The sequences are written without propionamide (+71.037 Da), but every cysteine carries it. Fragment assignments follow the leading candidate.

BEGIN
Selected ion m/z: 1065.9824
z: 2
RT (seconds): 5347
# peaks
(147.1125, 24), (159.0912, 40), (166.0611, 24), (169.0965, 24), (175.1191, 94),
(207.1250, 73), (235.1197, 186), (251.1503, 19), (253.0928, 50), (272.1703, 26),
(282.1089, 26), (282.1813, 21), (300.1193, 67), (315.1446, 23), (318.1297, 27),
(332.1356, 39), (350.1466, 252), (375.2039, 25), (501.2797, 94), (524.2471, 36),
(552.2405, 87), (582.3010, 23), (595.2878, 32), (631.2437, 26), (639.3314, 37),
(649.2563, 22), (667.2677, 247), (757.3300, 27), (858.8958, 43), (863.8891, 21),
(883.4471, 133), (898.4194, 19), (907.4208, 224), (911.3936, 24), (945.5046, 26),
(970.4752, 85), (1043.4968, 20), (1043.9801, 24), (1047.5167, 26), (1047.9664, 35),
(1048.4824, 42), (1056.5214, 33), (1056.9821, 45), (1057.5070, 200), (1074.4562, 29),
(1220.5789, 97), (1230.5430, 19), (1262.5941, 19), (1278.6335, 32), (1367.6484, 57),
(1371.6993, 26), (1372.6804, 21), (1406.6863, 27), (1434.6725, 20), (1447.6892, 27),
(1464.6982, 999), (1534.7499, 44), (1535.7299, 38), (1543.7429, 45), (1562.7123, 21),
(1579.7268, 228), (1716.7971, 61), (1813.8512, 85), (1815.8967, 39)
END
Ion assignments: 1464.6982 (y12), 350.1466 (internal PHD), 667.2677 (b6), 1579.7268 (y13), 907.4208 (y15^2), 1057.5070 (y9), 235.1197 (internal PH), 883.4471 (y7), 1220.5789 (y10), 175.1191 (y1), 552.2405 (b5), 970.4752 (y8), 1813.8512 (y15), 207.1250 (internal PH-CO), 300.1193 (b3-H2O), 1716.7971 (y14), 1367.6484 (y11), 253.0928 (internal HD), 1056.9821 (parent-H2O^2), 858.8958 (y14^2), 639.3314 (y5), 524.2471 (a5), 1074.4562 (b9), 1447.6892 (y12-NH3), 318.1297 (b3), 757.3300 (internal PHDPFY), 911.3936 (b8), 582.3010 (y4), 649.2563 (b6-H2O), 1562.7123 (y13-NH3), 898.4194 (y15-H2O^2)
Candidate sequences:
- [Acetyl]-SSTPHDPFYSSPFGPFYR (0.99)
PTMs: acetylation on the N-terminus; Molecular formula: C101H131N23O29; Explained intensity: 78%; Bond coverage: 12 of 17; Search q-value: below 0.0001; Protein: LIM domain-binding protein 2 (LDB2, O43679); Location: 2-19; Species: Homo sapiens; Observed mass: 2129.950 Da

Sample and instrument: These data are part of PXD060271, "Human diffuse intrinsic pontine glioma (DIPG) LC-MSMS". The material is from Homo sapiens. Digested with trypsin. Run on Q Exactive HF, fragmented with HCD.